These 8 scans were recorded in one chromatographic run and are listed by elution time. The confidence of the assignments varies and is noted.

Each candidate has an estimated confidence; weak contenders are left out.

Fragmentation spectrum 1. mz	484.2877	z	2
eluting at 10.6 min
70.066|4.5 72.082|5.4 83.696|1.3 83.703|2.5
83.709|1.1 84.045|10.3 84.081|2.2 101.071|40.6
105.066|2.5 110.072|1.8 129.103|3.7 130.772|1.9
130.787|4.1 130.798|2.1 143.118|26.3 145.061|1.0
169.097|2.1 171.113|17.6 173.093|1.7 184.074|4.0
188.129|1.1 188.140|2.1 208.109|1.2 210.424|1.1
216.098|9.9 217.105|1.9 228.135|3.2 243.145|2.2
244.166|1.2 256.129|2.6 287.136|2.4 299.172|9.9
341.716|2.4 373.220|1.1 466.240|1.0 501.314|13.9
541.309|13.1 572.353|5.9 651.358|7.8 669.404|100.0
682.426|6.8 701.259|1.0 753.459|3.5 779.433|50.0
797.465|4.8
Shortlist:
1. AVQPAPTRK - 0.99
Modifications: none; Chemical formula: C42H74N14O12; Share of listed intensity explained: 65%; Order not fixed by the main ion series: A1-V2, P6-K9
Matched peaks:
70.066|4.5(Imm-P) 72.082|5.4(Imm-V) 83.696|1.3(?) 83.703|2.5(?)
83.709|1.1(?) 84.045|10.3(Imm-Q-NH3) 84.081|2.2(Imm-K-NH3) 101.071|40.6(Imm-Q)
105.066|2.5(?) 110.072|1.8(?) 129.103|3.7(y1-H2O) 130.772|1.9(?)
130.787|4.1(?) 130.798|2.1(?) 143.118|26.3(a2) 145.061|1.0(?)
169.097|2.1(PA internal) 171.113|17.6(b2) 173.093|1.7(?) 184.074|4.0(?)
188.129|1.1(?) 188.140|2.1(?) 208.109|1.2(?) 210.424|1.1(?)
216.098|9.9(?) 217.105|1.9(?) 228.135|3.2(VQ internal) 243.145|2.2(?)
244.166|1.2(?) 256.129|2.6(?) 287.136|2.4(?) 299.172|9.9(b3)
341.716|2.4(?) 373.220|1.1(?) 466.240|1.0(?) 501.314|13.9(y4)
541.309|13.1(?) 572.353|5.9(y5) 651.358|7.8(?) 669.404|100.0(y6)
682.426|6.8(?) 701.259|1.0(?) 753.459|3.5(?) 779.433|50.0(?)
797.465|4.8(y7)

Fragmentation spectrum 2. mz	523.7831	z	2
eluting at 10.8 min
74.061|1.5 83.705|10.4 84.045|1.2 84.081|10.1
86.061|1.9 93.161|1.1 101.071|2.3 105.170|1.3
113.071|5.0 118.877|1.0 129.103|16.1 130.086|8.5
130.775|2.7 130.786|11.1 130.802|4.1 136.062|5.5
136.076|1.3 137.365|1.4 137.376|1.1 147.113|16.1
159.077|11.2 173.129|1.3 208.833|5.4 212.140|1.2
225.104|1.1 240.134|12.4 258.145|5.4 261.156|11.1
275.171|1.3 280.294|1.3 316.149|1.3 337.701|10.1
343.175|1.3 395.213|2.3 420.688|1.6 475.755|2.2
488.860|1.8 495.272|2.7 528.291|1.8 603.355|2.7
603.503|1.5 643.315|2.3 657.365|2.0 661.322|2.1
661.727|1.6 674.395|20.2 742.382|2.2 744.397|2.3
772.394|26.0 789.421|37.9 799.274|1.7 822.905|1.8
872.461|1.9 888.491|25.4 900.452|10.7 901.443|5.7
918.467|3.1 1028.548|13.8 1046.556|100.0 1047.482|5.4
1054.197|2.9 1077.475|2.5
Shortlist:
1. GTVDARTAQK - 0.99
Modifications: none; Chemical formula: C42H75N15O16; Share of listed intensity explained: 73%; Order not fixed by the main ion series: R6-A8
Matched peaks:
74.061|1.5(Imm-T) 83.705|10.4(?) 84.045|1.2(Imm-Q-NH3) 84.081|10.1(Imm-K-NH3)
86.061|1.9(?) 93.161|1.1(?) 101.071|2.3(Imm-Q) 105.170|1.3(?)
113.071|5.0(?) 118.877|1.0(?) 129.103|16.1(y1-H2O) 130.086|8.5(y1-NH3)
130.775|2.7(?) 130.786|11.1(?) 130.802|4.1(?) 136.062|5.5(?)
136.076|1.3(?) 137.365|1.4(?) 137.376|1.1(?) 147.113|16.1(y1)
159.077|11.2(b2) 173.129|1.3(?) 208.833|5.4(?) 212.140|1.2(?)
225.104|1.1(?) 240.134|12.4(b3-H2O) 258.145|5.4(b3) 261.156|11.1(?)
275.171|1.3(y2) 280.294|1.3(?) 316.149|1.3(TVD internal) 337.701|10.1(y6 2+)
343.175|1.3(DAR internal) 395.213|2.3(y7 2+) 420.688|1.6(?) 475.755|2.2(?)
488.860|1.8(?) 495.272|2.7(y9 2+) 528.291|1.8(?) 603.355|2.7(y5)
603.503|1.5(?) 643.315|2.3(?) 657.365|2.0(y6-NH3) 661.322|2.1(?)
661.727|1.6(?) 674.395|20.2(y6) 742.382|2.2(?) 744.397|2.3(a8)
772.394|26.0(b8) 789.421|37.9(y7) 799.274|1.7(?) 822.905|1.8(?)
872.461|1.9(a9) 888.491|25.4(y8) 900.452|10.7(b9) 901.443|5.7(?)
918.467|3.1(?) 1028.548|13.8(?) 1046.556|100.0(p) 1047.482|5.4(?)
1054.197|2.9(?) 1077.475|2.5(?)

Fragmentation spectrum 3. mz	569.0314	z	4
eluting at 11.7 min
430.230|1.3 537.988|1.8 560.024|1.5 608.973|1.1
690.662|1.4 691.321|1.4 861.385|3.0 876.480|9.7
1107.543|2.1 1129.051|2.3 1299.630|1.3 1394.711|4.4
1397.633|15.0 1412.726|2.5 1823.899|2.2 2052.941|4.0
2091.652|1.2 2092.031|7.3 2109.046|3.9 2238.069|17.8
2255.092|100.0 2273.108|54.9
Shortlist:
1. GKMDSRGEHRQDRRERPY - 0.60
2. none of these - 0.40
Matched peaks:
430.230|1.3(y6-NH3 2+) 537.988|1.8(?) 560.024|1.5(?) 608.973|1.1(?)
690.662|1.4(?) 691.321|1.4(?) 861.385|3.0(b8) 876.480|9.7(y6)
1107.543|2.1(?) 1129.051|2.3(?) 1299.630|1.3(?) 1394.711|4.4(y10-H2O)
1397.633|15.0(b12) 1412.726|2.5(y10) 1823.899|2.2(y14-H2O) 2052.941|4.0(?)
2091.652|1.2(?) 2092.031|7.3(b17) 2109.046|3.9(?) 2238.069|17.8(?)
2255.092|100.0(?) 2273.108|54.9(p)

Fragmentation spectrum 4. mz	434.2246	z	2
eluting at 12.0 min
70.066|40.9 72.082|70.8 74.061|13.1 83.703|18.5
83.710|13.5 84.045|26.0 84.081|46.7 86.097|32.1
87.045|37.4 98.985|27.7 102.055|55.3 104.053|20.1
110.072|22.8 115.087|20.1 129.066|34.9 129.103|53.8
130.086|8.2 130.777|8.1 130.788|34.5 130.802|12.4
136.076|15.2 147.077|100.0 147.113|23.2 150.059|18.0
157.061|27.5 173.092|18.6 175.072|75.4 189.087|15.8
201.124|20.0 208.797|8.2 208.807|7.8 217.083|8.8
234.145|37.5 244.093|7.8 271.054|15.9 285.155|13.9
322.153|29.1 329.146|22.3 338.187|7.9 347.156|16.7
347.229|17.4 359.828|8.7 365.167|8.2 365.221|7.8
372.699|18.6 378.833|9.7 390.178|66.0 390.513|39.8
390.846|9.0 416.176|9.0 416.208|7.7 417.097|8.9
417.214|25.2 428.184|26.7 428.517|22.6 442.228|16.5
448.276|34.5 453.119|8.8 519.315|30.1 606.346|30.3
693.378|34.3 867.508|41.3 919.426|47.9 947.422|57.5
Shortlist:
1. SSSSATISK - 0.99
Modifications: none; Chemical formula: C34H62N10O16; Share of listed intensity explained: 36%; Order not fixed by the main ion series: none
Matched peaks:
70.066|40.9(?) 72.082|70.8(?) 74.061|13.1(Imm-T) 83.703|18.5(?)
83.710|13.5(?) 84.045|26.0(?) 84.081|46.7(Imm-K-NH3) 86.097|32.1(Imm-L/I)
87.045|37.4(?) 98.985|27.7(?) 102.055|55.3(?) 104.053|20.1(?)
110.072|22.8(?) 115.087|20.1(?) 129.066|34.9(?) 129.103|53.8(y1-H2O)
130.086|8.2(y1-NH3) 130.777|8.1(?) 130.788|34.5(?) 130.802|12.4(?)
136.076|15.2(?) 147.077|100.0(a2) 147.113|23.2(y1) 150.059|18.0(?)
157.061|27.5(b2-H2O) 173.092|18.6(?) 175.072|75.4(b2) 189.087|15.8(?)
201.124|20.0(?) 208.797|8.2(?) 208.807|7.8(?) 217.083|8.8(?)
234.145|37.5(y2) 244.093|7.8(b3-H2O) 271.054|15.9(?) 285.155|13.9(?)
322.153|29.1(?) 329.146|22.3(?) 338.187|7.9(y7-H2O 2+) 347.156|16.7(SSAT internal)
347.229|17.4(y3) 359.828|8.7(?) 365.167|8.2(?) 365.221|7.8(?)
372.699|18.6(?) 378.833|9.7(?) 390.178|66.0(?) 390.513|39.8(?)
390.846|9.0(?) 416.176|9.0(?) 416.208|7.7(?) 417.097|8.9(?)
417.214|25.2(?) 428.184|26.7(?) 428.517|22.6(?) 442.228|16.5(?)
448.276|34.5(y4) 453.119|8.8(?) 519.315|30.1(y5) 606.346|30.3(y6)
693.378|34.3(y7) 867.508|41.3(?) 919.426|47.9(?) 947.422|57.5(?)

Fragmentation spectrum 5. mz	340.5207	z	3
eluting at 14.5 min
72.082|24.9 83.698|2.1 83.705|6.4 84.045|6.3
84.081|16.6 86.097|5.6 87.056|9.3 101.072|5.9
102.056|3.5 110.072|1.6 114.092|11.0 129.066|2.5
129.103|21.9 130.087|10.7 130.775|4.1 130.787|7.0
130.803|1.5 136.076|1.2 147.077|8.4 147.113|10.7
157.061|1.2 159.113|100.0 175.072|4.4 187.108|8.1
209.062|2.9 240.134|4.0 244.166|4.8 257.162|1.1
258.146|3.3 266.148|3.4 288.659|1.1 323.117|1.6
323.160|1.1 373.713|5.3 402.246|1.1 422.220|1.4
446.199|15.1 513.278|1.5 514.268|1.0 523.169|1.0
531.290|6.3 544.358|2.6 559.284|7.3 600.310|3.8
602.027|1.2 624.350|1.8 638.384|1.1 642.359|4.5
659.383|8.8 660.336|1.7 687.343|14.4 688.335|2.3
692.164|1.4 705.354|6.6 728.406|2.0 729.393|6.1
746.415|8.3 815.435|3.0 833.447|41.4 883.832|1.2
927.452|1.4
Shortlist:
1. SVSSDRIQK - 0.99
Modifications: none; Chemical formula: C41H74N14O16; Share of listed intensity explained: 73%; Order not fixed by the main ion series: S1-V2, R6-Q8
Matched peaks:
72.082|24.9(Imm-V) 83.698|2.1(?) 83.705|6.4(?) 84.045|6.3(Imm-Q-NH3)
84.081|16.6(Imm-K-NH3) 86.097|5.6(Imm-L/I) 87.056|9.3(?) 101.072|5.9(Imm-Q)
102.056|3.5(?) 110.072|1.6(?) 114.092|11.0(?) 129.066|2.5(?)
129.103|21.9(y1-H2O) 130.087|10.7(y1-NH3) 130.775|4.1(?) 130.787|7.0(?)
130.803|1.5(?) 136.076|1.2(?) 147.077|8.4(SS-CO internal) 147.113|10.7(y1)
157.061|1.2(SS-H2O internal) 159.113|100.0(a2) 175.072|4.4(SS internal) 187.108|8.1(b2)
209.062|2.9(?) 240.134|4.0(?) 244.166|4.8(?) 257.162|1.1(y2-H2O)
258.146|3.3(y2-NH3) 266.148|3.4(?) 288.659|1.1(?) 323.117|1.6(?)
323.160|1.1(?) 373.713|5.3(y6 2+) 402.246|1.1(?) 422.220|1.4(?)
446.199|15.1(SSDR internal) 513.278|1.5(DRIQ internal) 514.268|1.0(?) 523.169|1.0(?)
531.290|6.3(?) 544.358|2.6(y4) 559.284|7.3(?) 600.310|3.8(?)
602.027|1.2(?) 624.350|1.8(?) 638.384|1.1(?) 642.359|4.5(y5-NH3)
659.383|8.8(y5) 660.336|1.7(?) 687.343|14.4(?) 688.335|2.3(?)
692.164|1.4(?) 705.354|6.6(?) 728.406|2.0(y6-H2O) 729.393|6.1(y6-NH3)
746.415|8.3(y6) 815.435|3.0(y7-H2O) 833.447|41.4(y7) 883.832|1.2(?)
927.452|1.4(?)

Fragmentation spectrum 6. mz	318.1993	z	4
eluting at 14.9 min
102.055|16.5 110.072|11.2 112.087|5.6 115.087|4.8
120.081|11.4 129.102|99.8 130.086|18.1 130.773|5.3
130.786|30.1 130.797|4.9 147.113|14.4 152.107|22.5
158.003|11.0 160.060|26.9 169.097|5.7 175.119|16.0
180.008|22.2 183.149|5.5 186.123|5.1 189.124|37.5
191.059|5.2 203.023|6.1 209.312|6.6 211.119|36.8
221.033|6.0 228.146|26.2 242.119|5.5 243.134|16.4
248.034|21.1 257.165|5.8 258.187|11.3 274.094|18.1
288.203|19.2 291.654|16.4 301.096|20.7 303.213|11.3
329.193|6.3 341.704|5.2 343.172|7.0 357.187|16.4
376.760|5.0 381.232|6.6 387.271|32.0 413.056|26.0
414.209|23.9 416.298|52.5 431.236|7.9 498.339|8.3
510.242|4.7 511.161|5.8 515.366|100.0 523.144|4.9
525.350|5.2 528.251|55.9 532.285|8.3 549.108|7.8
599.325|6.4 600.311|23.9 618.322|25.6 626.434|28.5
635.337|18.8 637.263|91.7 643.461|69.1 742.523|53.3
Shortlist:
1. AREGNVKVLRK - 0.99
Modifications: none; Chemical formula: C54H100N20O15; Share of listed intensity explained: 51%; Order not fixed by the main ion series: A1-R2
Matched peaks:
102.055|16.5(Imm-E) 110.072|11.2(?) 112.087|5.6(Imm-R-NH3) 115.087|4.8(?)
120.081|11.4(?) 129.102|99.8(y1-H2O) 130.086|18.1(y1-NH3) 130.773|5.3(?)
130.786|30.1(?) 130.797|4.9(?) 147.113|14.4(y1) 152.107|22.5(?)
158.003|11.0(?) 160.060|26.9(?) 169.097|5.7(?) 175.119|16.0(?)
180.008|22.2(?) 183.149|5.5(?) 186.123|5.1(?) 189.124|37.5(?)
191.059|5.2(?) 203.023|6.1(?) 209.312|6.6(?) 211.119|36.8(b2-NH3)
221.033|6.0(?) 228.146|26.2(b2) 242.119|5.5(?) 243.134|16.4(?)
248.034|21.1(?) 257.165|5.8(?) 258.187|11.3(y4 2+) 274.094|18.1(?)
288.203|19.2(?) 291.654|16.4(?) 301.096|20.7(?) 303.213|11.3(y2)
329.193|6.3(a3) 341.704|5.2(?) 343.172|7.0(REG internal) 357.187|16.4(b3)
376.760|5.0(?) 381.232|6.6(?) 387.271|32.0(?) 413.056|26.0(?)
414.209|23.9(b4) 416.298|52.5(y3) 431.236|7.9(?) 498.339|8.3(y4-NH3)
510.242|4.7(b5-H2O) 511.161|5.8(?) 515.366|100.0(y4) 523.144|4.9(?)
525.350|5.2(?) 528.251|55.9(b5) 532.285|8.3(?) 549.108|7.8(?)
599.325|6.4(?) 600.311|23.9(?) 618.322|25.6(?) 626.434|28.5(y5-NH3)
635.337|18.8(?) 637.263|91.7(?) 643.461|69.1(y5) 742.523|53.3(y6)

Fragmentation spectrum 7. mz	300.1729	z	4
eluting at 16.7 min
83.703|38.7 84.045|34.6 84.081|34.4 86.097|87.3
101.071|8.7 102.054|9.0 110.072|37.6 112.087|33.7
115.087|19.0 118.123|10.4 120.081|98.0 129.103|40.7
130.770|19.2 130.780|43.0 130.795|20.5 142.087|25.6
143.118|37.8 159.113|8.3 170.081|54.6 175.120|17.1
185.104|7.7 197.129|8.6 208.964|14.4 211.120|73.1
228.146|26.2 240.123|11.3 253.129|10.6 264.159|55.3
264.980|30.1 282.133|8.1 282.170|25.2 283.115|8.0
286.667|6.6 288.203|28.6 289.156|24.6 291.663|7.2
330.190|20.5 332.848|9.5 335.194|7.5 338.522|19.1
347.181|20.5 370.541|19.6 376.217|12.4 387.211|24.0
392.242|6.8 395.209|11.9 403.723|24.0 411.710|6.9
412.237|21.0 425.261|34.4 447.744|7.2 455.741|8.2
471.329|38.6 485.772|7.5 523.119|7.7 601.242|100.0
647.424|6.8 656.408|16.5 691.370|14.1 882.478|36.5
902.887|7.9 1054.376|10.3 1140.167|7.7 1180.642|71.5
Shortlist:
1. ARFQRNHRL - 0.99
Modifications: none; Chemical formula: C51H84N22O12; Share of listed intensity explained: 36%; Order not fixed by the main ion series: Q4-R5, R8-L9
Matched peaks:
83.703|38.7(?) 84.045|34.6(Imm-Q-NH3) 84.081|34.4(?) 86.097|87.3(Imm-L/I)
101.071|8.7(Imm-Q) 102.054|9.0(?) 110.072|37.6(Imm-H) 112.087|33.7(Imm-R-NH3)
115.087|19.0(?) 118.123|10.4(?) 120.081|98.0(Imm-F) 129.103|40.7(?)
130.770|19.2(?) 130.780|43.0(?) 130.795|20.5(?) 142.087|25.6(?)
143.118|37.8(?) 159.113|8.3(?) 170.081|54.6(?) 175.120|17.1(?)
185.104|7.7(?) 197.129|8.6(?) 208.964|14.4(?) 211.120|73.1(b2-NH3)
228.146|26.2(b2) 240.123|11.3(?) 253.129|10.6(?) 264.159|55.3(?)
264.980|30.1(?) 282.133|8.1(?) 282.170|25.2(?) 283.115|8.0(?)
286.667|6.6(?) 288.203|28.6(y2) 289.156|24.6(?) 291.663|7.2(?)
330.190|20.5(b5 2+) 332.848|9.5(?) 335.194|7.5(?) 338.522|19.1(?)
347.181|20.5(?) 370.541|19.6(?) 376.217|12.4(y8 3+) 387.211|24.0(b6 2+)
392.242|6.8(?) 395.209|11.9(?) 403.723|24.0(y6-NH3 2+) 411.710|6.9(?)
412.237|21.0(y6 2+) 425.261|34.4(y3) 447.744|7.2(?) 455.741|8.2(b7 2+)
471.329|38.6(?) 485.772|7.5(y7 2+) 523.119|7.7(?) 601.242|100.0(?)
647.424|6.8(?) 656.408|16.5(?) 691.370|14.1(?) 882.478|36.5(?)
902.887|7.9(?) 1054.376|10.3(?) 1140.167|7.7(?) 1180.642|71.5(?)

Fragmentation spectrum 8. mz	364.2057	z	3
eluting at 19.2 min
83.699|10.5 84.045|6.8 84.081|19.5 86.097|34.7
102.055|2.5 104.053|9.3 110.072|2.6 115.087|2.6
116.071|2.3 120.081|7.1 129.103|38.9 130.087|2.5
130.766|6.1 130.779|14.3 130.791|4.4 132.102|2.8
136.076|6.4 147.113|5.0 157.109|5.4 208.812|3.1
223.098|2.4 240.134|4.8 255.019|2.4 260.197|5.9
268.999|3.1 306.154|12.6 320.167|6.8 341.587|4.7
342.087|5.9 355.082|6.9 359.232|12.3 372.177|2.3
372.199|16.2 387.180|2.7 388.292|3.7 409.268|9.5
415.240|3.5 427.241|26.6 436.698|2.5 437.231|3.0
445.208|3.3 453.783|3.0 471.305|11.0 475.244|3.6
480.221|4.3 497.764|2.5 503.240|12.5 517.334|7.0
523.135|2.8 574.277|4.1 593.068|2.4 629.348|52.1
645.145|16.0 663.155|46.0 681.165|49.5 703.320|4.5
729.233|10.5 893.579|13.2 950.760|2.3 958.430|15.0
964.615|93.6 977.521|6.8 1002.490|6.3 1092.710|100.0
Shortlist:
1. GRTGMAEKKL - 0.90
Modifications: none; Chemical formula: C45H83N15O14S; Share of listed intensity explained: 17%; Order not fixed by the main ion series: G1-G4
Matched peaks:
83.699|10.5(?) 84.045|6.8(Imm-E-H2O) 84.081|19.5(Imm-K-NH3) 86.097|34.7(Imm-L/I)
102.055|2.5(Imm-E) 104.053|9.3(Imm-M) 110.072|2.6(?) 115.087|2.6(?)
116.071|2.3(?) 120.081|7.1(?) 129.103|38.9(?) 130.087|2.5(?)
130.766|6.1(?) 130.779|14.3(?) 130.791|4.4(?) 132.102|2.8(y1)
136.076|6.4(?) 147.113|5.0(?) 157.109|5.4(?) 208.812|3.1(?)
223.098|2.4(?) 240.134|4.8(?) 255.019|2.4(?) 260.197|5.9(y2)
268.999|3.1(?) 306.154|12.6(?) 320.167|6.8(?) 341.587|4.7(?)
342.087|5.9(?) 355.082|6.9(?) 359.232|12.3(?) 372.177|2.3(?)
372.199|16.2(b4) 387.180|2.7(?) 388.292|3.7(y3) 409.268|9.5(?)
415.240|3.5(?) 427.241|26.6(?) 436.698|2.5(?) 437.231|3.0(?)
445.208|3.3(?) 453.783|3.0(?) 471.305|11.0(?) 475.244|3.6(a5)
480.221|4.3(?) 497.764|2.5(?) 503.240|12.5(b5) 517.334|7.0(y4)
523.135|2.8(?) 574.277|4.1(b6) 593.068|2.4(?) 629.348|52.1(?)
645.145|16.0(?) 663.155|46.0(?) 681.165|49.5(?) 703.320|4.5(b7)
729.233|10.5(?) 893.579|13.2(?) 950.760|2.3(?) 958.430|15.0(?)
964.615|93.6(?) 977.521|6.8(?) 1002.490|6.3(?) 1092.710|100.0(?)

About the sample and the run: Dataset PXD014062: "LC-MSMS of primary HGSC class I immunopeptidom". The sample was prepared from Homo sapiens. Survey of the MHC class I immunopeptidome of primary high-grade serous ovarian cancer tumors to find tumor-specific antigens, including those from non-exonic and aberrantly expressed sequences. Each tumor was analysed separately, with some tumors injected twice; there are no treatment or control groups. Conditions of this sample: material: ovarian tumor tissue; clinical group: high-grade serous ovarian carcinoma; extract: MHC class I immunoprecipitated peptides (W6/32). The peptides were analyzed without enzymatic digestion. Instrument: Q Exactive HF.